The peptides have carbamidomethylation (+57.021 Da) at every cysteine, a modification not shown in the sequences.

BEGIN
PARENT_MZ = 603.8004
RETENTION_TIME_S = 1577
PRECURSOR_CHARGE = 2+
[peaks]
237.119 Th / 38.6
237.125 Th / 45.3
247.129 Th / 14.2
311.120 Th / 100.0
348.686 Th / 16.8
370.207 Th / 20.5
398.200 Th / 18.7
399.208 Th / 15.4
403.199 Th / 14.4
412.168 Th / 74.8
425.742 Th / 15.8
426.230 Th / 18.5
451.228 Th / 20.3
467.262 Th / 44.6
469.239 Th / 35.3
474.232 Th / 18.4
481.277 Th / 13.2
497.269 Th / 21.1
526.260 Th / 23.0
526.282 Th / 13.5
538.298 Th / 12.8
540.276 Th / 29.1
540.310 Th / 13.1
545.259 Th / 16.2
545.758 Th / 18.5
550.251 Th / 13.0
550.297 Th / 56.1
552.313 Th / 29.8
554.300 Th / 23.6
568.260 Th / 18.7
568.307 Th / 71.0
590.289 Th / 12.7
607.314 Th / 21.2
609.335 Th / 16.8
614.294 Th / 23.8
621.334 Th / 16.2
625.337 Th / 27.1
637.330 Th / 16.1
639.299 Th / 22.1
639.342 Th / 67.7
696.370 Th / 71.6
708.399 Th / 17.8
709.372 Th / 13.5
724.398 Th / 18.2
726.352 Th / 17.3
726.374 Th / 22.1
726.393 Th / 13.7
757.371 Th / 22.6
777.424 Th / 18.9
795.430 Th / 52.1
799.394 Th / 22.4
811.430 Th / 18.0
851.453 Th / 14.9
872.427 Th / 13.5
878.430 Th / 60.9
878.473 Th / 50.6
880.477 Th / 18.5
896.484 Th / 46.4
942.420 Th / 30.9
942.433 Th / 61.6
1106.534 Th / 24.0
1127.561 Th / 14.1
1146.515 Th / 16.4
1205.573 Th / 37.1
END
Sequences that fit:
1) AVASPAAAGVTYE | firm, 99%
PTMs: none
Theoretical neutral mass: 1205.5928 Da
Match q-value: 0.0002
Protein: NADH-ubiquinone oxidoreductase subunit (CCNA_03718, A0A0H3CCA7)
Protein's organism: Caulobacter vibrioides
Observed mass: 1205.586 Da
Termini: one end was not made by the enzyme
Stretches of unproven order: A1-S4, Y12-E13
Marked peaks:
m/z 311.120: y2+
m/z 412.168: y3+
m/z 568.260: y5+
m/z 639.299: y6+
m/z 878.430: y9+
m/z 426.230: b5+
m/z 497.269: b6+
m/z 568.307: b7+
m/z 639.342: b8+
m/z 696.370: b9+
m/z 795.430: b10+
m/z 896.484: b11+
m/z 550.251: y5-H2O+
m/z 550.297: b7-H2O+
m/z 621.334: b8-H2O+
m/z 777.424: b10-H2O+
m/z 878.473: b11-H2O+
m/z 540.310: a7+
m/z 467.262: int(PAAAGV)

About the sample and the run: The biological material was derived from Caulobacter vibrioides NA1000. The sample: strain: NA1000; medium: PYE. Enzymatic digestion was performed using trypsin. These spectra were measured on timsTOF Pro.